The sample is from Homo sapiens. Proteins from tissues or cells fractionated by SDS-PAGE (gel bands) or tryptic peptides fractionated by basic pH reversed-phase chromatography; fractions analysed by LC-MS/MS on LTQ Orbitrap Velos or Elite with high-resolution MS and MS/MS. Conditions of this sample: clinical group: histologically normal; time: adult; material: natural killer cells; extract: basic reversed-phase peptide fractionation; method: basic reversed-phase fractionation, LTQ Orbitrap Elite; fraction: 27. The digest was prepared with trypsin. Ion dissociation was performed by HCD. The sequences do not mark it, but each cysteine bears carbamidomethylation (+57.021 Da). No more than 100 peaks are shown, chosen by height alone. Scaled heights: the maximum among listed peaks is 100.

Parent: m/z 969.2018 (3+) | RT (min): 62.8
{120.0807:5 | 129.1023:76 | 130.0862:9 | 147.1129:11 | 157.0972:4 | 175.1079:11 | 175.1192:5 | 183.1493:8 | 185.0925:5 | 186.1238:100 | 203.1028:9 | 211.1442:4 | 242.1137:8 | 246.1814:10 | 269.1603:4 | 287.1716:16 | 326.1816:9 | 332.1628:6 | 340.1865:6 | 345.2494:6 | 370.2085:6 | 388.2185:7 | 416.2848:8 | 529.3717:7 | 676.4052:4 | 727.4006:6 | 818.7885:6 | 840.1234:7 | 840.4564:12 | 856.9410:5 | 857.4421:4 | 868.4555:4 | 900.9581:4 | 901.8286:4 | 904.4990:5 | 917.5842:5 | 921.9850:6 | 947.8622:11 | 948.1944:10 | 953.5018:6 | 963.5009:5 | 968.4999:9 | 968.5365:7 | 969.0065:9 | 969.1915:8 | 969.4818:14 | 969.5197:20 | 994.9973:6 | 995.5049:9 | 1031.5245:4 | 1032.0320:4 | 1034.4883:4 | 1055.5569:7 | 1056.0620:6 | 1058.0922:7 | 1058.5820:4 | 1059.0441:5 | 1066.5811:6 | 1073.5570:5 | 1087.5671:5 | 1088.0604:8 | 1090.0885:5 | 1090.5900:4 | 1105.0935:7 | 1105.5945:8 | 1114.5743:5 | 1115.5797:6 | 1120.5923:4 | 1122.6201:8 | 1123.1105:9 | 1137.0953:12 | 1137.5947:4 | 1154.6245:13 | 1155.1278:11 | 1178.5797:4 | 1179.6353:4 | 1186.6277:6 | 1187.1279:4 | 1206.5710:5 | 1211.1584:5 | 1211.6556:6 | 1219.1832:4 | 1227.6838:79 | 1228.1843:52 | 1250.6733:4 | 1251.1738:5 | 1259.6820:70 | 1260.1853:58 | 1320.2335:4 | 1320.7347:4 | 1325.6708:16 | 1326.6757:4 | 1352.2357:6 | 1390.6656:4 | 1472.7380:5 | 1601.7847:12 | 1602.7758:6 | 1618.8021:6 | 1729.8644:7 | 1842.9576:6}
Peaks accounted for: y23-CH4SO^2+ 1227.6838; y1-H2O 129.1023; y23^2+ 1259.6820; y23^2+ iso1 1260.1853; y23-CH4SO^2+ iso1 1228.1843; precursor^3+ iso1 969.5197; TGK internal 287.1716; y21^2+ 1154.6245; precursor-CH4SO^3+ 947.8622; a2 175.1079; y21^2+ iso1 1155.1278; y1 147.1129; y2 246.1814; precursor-CH4SO^3+ iso1 948.1944; b2 203.1028; b19^2+ iso1 995.5049; y1-NH3 130.0862; y4 416.2848; y21-CH4SO^2+ 1122.6201; b3-H2O 242.1137; precursor^3+ 969.1915; b4 388.2185; y5 529.3717; y20-CH4SO^2+ 1058.0922; y22^2+ iso1 1211.6556; b21^2+ 1115.5797; b4-H2O 370.2085; b7 727.4006; y25^2+ 1352.2357; M[+15.9949]LA internal 332.1628; b19^2+ 994.9973; PIE internal 340.1865; y3 345.2494; b17^2+ 856.9410; b20^2+ 1059.0441; y22^2+ 1211.1584; y20^2+ 1090.0885; b2-H2O 185.0925; y8 917.5842; immonium F 120.0807; y23-H2O^2+ iso1 1251.1738; y25-CH4SO^2+ iso1 1320.7347; TGK-H2O internal 269.1603; y20^2+ iso1 1090.5900; y23-H2O^2+ 1250.6733; y25^3+ 901.8286; y25-CH4SO^2+ 1320.2335; y6 676.4052; b17^2+ iso1 857.4421
Rank 1: TTGKPIEASIRGELSGDFEKLM[+15.9949]LAVVK
Confidence in the match: confident
Next best: none
Chemical formula: C128H217N33O41S
Precursor mass error: +7.1 ppm
Backbone bonds with an ion: 14 of 26
Protein match: Annexin A6 (ANXA6, P08133)
Location: 221-247
Taxon: Homo sapiens